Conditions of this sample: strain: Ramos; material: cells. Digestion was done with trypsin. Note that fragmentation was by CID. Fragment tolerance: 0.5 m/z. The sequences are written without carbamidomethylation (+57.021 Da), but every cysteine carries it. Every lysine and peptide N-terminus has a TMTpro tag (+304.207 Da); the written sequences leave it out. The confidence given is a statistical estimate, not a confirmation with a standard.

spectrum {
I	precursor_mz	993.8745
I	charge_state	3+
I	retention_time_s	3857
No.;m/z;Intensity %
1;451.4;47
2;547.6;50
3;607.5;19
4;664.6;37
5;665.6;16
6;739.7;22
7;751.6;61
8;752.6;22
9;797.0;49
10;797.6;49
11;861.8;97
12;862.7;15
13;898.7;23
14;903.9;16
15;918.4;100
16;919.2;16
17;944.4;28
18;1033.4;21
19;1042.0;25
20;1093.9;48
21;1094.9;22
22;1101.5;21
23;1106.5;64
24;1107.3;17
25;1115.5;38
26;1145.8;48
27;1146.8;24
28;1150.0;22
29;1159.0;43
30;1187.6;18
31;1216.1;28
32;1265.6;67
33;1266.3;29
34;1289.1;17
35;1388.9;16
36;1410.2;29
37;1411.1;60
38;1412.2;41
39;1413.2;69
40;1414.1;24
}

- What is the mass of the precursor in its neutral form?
  Take the m/z, subtract 1.00728, multiply what remains by 3, and you get 2978.602 Da.

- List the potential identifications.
  VKQEPGTEDEICSFSGGVK
Certainty: very strong, 99%

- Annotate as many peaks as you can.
  918.4 is b11^2; 861.8 is b10^2; 1265.6 is b18^2; 751.6 is y5; 547.6 is b4^2; 797.0 is b9^2; 1145.8 is y8; 1093.9 is b4; 451.4 is y1; 1159.0 is b15^2; 1115.5 is b14^2; 664.6 is y4; 1216.1 is b17^2; 944.4 is y15^2; 1042.0 is b13^2; 1146.8 is y8 isotope; 898.7 is y6; 752.6 is y5 isotope; 1150.0 is b15-H2O^2; 1094.9 is b4 isotope; 739.7 is b8^2; 607.5 is y3; 1289.1 is y18^2; 665.6 is y4 isotope

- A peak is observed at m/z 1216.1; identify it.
  Ion: b17^2. m/z: 1216.1. Corresponds to the first 17 residues (VKQEPGTEDEICSFSGG), charge 2+.

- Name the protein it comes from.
  E3 ubiquitin-protein ligase TRIM33 (TRIM33, Q9UPN9), residues 775 to 793.

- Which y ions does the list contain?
  y1, y3, y4, y5, y6, y8, y15 and y18.

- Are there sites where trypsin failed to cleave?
  n = 1; after K2.